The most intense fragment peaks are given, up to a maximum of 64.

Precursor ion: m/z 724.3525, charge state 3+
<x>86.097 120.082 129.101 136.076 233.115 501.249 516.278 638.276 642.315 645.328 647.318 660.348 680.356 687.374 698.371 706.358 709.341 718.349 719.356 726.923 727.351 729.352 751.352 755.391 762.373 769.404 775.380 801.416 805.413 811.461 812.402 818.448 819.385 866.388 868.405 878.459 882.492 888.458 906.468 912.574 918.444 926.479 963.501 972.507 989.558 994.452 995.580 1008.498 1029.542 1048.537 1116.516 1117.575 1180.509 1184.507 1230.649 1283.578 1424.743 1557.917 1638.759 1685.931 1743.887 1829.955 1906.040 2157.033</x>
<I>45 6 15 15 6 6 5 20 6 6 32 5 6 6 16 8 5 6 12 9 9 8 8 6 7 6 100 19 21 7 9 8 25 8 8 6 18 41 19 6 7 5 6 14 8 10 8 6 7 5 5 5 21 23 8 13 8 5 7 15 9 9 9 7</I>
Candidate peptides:
1. GLVAC(cam)GGFSYGDVLGAGEGWAK | 0.90
Modified residues: carbamidomethylation on C5 | Calculated mass: 2170.0153 Da | Precursor error: +9.4 ppm | Share of listed intensity explained: 40% | Bond coverage: 7 of 21 | Species: Pseudomonas fluorescens
Labelled peaks: y6 (647.32) | y7 (718.35) | y8 (775.38) | y9 (888.46) | b5 (501.25) | b8 (762.37) | b12 (1184.51) | b13 (1283.58) | y1-H2O (129.10) | b10-H2O (994.45) | immonium L/I (86.10) | immonium F (120.08) | immonium Y (136.08)

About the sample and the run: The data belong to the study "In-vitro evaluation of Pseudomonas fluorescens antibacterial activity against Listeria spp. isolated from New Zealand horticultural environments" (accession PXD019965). Taxon: Pseudomonas fluorescens. Conditions of this sample: material: cells; medium: BHI broth; time: 24 h growth; extract: whole-cell lysate, tryptic digest. Cleavage enzyme: trypsin. Instrument | TripleTOF 6600.